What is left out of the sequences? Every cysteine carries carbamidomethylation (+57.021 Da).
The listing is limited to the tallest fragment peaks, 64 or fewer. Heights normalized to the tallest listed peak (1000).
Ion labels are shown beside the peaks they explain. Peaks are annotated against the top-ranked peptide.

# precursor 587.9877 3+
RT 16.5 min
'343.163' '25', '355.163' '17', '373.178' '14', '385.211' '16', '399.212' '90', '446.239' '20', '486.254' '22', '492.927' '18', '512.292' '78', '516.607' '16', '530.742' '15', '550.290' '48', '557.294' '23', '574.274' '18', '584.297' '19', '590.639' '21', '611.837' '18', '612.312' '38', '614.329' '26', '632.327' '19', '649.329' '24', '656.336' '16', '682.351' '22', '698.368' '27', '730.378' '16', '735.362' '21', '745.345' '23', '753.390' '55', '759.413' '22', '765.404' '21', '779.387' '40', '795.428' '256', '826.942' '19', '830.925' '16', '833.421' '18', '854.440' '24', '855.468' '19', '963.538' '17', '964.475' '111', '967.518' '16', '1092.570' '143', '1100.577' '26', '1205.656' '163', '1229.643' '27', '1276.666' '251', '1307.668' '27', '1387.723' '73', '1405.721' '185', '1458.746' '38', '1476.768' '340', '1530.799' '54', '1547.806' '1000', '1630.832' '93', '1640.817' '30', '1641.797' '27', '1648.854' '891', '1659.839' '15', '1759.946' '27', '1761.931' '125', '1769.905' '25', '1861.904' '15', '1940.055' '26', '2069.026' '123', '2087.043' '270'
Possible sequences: no peptide assigned
Precursor neutral mass: 1760.941 Da

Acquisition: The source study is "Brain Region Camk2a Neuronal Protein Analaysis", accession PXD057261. This sample is of Mus musculus origin. Sample conditions: extract: BONCAT-labelled protein enrichment (DBCO beads). The protease used was trypsin. MS/MS acquired on timsTOF Pro.